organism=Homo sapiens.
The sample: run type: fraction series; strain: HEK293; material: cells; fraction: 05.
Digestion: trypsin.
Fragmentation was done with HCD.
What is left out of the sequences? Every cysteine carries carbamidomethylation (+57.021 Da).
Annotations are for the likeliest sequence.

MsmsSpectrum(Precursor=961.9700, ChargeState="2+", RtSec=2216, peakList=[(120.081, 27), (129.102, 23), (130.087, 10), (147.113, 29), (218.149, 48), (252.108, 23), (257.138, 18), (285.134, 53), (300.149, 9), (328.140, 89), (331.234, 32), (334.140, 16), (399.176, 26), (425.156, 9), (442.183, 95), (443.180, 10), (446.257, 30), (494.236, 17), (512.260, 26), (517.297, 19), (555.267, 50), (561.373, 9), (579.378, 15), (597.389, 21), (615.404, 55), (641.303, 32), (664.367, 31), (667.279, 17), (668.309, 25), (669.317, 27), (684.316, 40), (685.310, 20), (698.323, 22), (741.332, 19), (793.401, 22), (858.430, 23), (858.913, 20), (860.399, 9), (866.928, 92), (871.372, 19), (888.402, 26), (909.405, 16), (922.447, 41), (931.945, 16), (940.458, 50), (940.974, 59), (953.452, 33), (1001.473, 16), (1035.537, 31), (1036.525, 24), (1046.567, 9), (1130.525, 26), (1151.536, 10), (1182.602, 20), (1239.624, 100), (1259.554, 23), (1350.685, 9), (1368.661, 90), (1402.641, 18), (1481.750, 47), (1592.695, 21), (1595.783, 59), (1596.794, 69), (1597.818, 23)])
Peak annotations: y1+ 147.113, y2+ 218.149, y3+ 331.234, y4+ 446.257, y5+ 517.297, y6+ 664.367, y7+ 793.401, y8+ 922.447, y9+ 1035.537, y10+ 1182.602, y11+ 1239.624, y12+ 1368.661, y13+ 1481.750, y14+ 1595.783, y15++ 866.928, b2+ 328.140, b3+ 442.183, b4+ 555.267, b5+ 684.316, b6+ 741.332, b7+ 888.402, b8+ 1001.473, b9+ 1130.525, b10+ 1259.554, b13+ 1592.695, y1-H2O+ 129.102, y1-NH3+ 130.087, b3-NH3+ 425.156, b5-NH3+ 667.279, b7-NH3+ 871.372, a2+ 300.149, a7+ 860.399, parent-NH3++ 953.452, int. HN 252.108, int. EGF 334.140, int. HNLE 494.236, imm(F) 120.081, y14+ isotope 1596.794
Possible sequences: {"(carb)-FHNLEGFLEEFADIAK": 0.99}
Mods: carbamylation on the N-terminus
Formula: C89H127N21O27
Calculated monoisotopic mass: 1921.9210 Da
Error: +2.3 ppm
Protein: Chromodomain-helicase-DNA-binding protein 4 (CHD4, Q14839)
Protein's organism: Homo sapiens
Residues whose order the peaks leave open: none